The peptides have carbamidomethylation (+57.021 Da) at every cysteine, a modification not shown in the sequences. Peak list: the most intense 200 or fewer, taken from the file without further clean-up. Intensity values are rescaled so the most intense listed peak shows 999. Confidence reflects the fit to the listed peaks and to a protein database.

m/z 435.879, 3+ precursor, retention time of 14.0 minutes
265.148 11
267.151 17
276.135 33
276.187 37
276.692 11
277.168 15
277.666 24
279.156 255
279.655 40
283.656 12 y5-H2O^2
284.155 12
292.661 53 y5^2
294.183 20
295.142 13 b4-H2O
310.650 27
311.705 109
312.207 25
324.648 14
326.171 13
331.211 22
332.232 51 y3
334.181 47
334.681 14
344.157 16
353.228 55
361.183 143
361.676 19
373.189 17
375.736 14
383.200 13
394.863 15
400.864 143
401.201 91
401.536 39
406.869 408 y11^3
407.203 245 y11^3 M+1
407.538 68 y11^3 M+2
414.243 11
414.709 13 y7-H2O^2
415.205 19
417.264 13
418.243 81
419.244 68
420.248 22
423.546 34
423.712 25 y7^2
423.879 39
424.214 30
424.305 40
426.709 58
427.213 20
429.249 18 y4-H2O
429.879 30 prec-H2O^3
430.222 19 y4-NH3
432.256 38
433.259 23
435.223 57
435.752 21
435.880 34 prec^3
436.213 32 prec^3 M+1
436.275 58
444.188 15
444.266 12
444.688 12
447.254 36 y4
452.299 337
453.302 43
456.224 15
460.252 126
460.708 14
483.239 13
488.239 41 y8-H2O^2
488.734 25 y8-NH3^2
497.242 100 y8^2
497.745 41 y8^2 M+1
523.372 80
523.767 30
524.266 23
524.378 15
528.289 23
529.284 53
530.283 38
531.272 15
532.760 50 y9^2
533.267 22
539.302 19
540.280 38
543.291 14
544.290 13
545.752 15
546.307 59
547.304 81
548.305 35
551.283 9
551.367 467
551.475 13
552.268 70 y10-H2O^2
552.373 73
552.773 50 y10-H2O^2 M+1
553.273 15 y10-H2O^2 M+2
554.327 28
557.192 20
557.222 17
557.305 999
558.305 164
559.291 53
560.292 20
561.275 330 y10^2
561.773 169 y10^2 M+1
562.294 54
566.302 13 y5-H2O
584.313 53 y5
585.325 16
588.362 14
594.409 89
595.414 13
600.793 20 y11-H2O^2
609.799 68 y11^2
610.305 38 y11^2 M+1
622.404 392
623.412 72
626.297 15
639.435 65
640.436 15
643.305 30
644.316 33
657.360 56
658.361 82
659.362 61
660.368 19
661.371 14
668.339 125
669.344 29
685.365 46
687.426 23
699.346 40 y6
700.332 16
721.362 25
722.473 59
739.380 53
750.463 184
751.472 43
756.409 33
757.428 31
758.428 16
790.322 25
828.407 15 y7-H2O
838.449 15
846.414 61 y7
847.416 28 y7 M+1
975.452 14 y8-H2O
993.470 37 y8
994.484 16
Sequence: SPGAFFDHDKGK [high]
Monoisotopic mass: 1304.6149 Da
Matched intensity: 26%
Bonds covered: 9 of 11
Source protein: DNA-directed RNA polymerase subunit beta (rpoB, Q1D7U3)
Residues whose order the peaks leave open: K10-K12
Further peaks fit a co-eluting peptide: RPVVVAQPVEGR, 3+, precursor 436.26. Ions: b3 353.23, y3 361.18, b4 452.30, y4 460.25, b5 551.37, y5 557.31, b6 622.40, y6 685.37, b7 750.46

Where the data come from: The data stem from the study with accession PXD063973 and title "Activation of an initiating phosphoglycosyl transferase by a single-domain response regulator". The analysed material came from Myxococcus xanthus DK 1622. The sample: strain: DK1622 background; material: cells. Digest: trypsin. The peptide ions were fragmented by HCD; the mass spectrometer was Orbitrap Exploris 480.